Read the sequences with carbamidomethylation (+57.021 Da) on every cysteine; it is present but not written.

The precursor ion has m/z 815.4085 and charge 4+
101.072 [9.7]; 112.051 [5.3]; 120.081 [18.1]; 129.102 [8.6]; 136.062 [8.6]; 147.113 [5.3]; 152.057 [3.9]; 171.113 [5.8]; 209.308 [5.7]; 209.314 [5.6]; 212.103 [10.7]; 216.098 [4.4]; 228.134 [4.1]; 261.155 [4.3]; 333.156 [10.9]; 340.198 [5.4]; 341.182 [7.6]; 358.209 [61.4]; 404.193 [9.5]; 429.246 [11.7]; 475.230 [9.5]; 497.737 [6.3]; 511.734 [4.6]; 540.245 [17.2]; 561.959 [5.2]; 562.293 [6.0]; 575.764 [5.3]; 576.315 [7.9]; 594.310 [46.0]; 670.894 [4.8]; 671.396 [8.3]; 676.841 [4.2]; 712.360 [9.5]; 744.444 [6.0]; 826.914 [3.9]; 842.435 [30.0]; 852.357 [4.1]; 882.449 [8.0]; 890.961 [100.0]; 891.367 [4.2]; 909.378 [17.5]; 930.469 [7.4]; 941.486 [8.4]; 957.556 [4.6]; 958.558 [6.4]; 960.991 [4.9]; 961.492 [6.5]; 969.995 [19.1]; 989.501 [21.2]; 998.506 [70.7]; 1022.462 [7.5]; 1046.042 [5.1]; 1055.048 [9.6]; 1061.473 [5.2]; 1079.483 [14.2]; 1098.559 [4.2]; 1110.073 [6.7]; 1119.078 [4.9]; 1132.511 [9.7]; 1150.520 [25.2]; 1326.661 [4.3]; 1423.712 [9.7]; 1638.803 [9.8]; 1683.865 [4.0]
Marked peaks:
| m/z | ion |
|---|---|
| 101.072 | imm Q |
| 120.081 | imm F |
| 129.102 | y1-H2O |
| 147.113 | y1 |
| 171.113 | internal-GI |
| 212.103 | internal-PN |
| 216.098 | internal-GGT |
| 228.134 | internal-GIG |
| 261.155 | y2 |
| 333.156 | b3 |
| 340.198 | y3-H2O |
| 341.182 | y3-NH3 |
| 358.209 | y3 |
| 404.193 | b4 |
| 429.246 | y4 |
| 475.230 | b5 |
| 561.959 | y16+++ |
| 562.293 | y16+++ iso1 |
| 576.315 | y5 |
| 594.310 | y17+++ |
| 842.435 | y16++ |
| 852.357 | b8 |
| 882.449 | y17-NH3++ |
| 890.961 | y17++ |
| 891.367 | b9-H2O |
| 909.378 | b9 |
| 930.469 | y9 |
| 941.486 | y18++ |
| 960.991 | y19-H2O++ |
| 961.492 | y19-H2O++ iso1 |
| 969.995 | y19++ |
| 989.501 | y20-H2O++ |
| 998.506 | y20++ |
| 1022.462 | b10 |
| 1046.042 | y21-H2O++ |
| 1055.048 | y21++ |
| 1061.473 | b11-H2O |
| 1079.483 | b11 |
| 1098.559 | y11 |
| 1110.073 | y23-H2O++ |
| 1119.078 | y23++ |
| 1132.511 | b12-H2O |
| 1150.520 | b12 |
| 1683.865 | y16 |
Top hit: FGQAATM(+15.99)EGIGAIGGTPPAFNRPAPGAEFAPNK 0.99
PTMs: oxidation on M7; Molecular formula: C145H220N40O44S; Precursor mass error: +3.7 ppm; Bonds covered: 20 of 32; Measured neutral mass: 3257.605 Da; Residues the ladder does not order: F1-Q3, T6-E8, P18-R22, P23-A24, P25-E28

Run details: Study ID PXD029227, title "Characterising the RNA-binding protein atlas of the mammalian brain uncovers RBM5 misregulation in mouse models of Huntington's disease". Sample origin: Mus musculus. Digestion enzyme: trypsin. Fragmentation | HCD.